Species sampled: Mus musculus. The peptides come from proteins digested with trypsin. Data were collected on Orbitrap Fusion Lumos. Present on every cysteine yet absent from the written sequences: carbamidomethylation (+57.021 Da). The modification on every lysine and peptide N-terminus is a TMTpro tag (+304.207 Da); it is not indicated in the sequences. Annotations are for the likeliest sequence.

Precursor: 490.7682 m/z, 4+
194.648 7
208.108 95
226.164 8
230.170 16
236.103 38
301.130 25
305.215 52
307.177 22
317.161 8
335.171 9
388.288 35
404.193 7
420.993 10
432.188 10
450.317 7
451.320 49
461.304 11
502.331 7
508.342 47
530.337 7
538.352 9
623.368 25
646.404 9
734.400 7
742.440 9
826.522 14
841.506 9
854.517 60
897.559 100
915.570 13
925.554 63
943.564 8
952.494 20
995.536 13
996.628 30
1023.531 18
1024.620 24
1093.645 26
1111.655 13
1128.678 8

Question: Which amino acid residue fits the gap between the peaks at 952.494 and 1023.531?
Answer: The interval measures 71.037 and matches alanine (A), residue mass 71.037.

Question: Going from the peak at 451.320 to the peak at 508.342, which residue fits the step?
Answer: The two peaks differ by 57.022; this matches glycine (G), residue mass 57.021.

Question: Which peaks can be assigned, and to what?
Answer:
* 226.164 = y1++
* 305.215 = tag ion
* 451.320 = y1
* 508.342 = y2
* 530.337 = b2-H3PO4
* 623.368 = y3
* 734.400 = y4-NH3
* 854.517 = b5-H3PO4
* 925.554 = b6-H3PO4
* 952.494 = b5
* 995.536 = a6
* 1023.531 = b6
* 1024.620 = b7-H3PO4
* 1111.655 = b8-H3PO4

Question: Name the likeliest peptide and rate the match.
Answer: S(ph)RPLNAVSQDGK - 0.98

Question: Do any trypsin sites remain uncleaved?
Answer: Missed sites: 0.

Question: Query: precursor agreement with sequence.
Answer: theoretical_mz=490.7682; error=+0.1 ppm.

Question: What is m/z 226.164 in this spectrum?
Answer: The peak at m/z 226.164 is y1++: the last residue (K), charge 2+.

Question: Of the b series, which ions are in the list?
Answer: b5 and b6.